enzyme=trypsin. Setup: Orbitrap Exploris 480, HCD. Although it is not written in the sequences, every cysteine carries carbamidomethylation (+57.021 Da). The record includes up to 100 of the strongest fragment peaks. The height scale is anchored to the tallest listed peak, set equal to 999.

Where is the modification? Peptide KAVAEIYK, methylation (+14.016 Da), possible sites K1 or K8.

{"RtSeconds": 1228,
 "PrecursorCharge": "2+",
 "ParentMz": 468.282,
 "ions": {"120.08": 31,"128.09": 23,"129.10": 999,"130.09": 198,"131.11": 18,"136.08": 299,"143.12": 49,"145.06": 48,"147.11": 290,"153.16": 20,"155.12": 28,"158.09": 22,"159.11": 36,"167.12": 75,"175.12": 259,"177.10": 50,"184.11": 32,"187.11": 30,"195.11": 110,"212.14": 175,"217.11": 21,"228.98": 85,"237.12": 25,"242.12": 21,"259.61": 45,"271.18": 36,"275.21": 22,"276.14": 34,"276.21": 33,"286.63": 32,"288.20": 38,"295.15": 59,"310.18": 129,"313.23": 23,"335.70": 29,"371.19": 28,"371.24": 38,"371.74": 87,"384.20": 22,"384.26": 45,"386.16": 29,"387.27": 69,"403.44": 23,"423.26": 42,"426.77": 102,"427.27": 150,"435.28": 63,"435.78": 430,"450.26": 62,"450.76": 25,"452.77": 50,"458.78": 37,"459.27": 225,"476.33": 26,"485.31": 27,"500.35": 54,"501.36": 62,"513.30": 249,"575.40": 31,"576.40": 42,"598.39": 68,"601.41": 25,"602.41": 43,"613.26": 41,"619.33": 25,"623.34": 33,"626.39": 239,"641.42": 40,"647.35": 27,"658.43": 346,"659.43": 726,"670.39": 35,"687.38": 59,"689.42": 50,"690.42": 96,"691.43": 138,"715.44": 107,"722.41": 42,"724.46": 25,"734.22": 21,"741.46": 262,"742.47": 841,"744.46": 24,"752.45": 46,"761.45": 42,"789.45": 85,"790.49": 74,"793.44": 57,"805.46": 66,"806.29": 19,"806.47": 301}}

The modification must be on K1, not on K8, to fit y1 at 147.11, b5 at 513.30 and b6 at 626.39. The modification is assigned to K1: K(+14.02)AVAEIYK.

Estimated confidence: 90%
Fragment ions:
147.11: y1
310.18: y2
423.26: y3
623.34: y5
722.41: y6
793.44: y7
313.23: b3
384.26: b4
513.30: b5
626.39: b6
789.45: b7
129.10: y1-H2O
130.09: y1-NH3
485.31: a5
598.39: a6
761.45: a7
136.08: imm. Y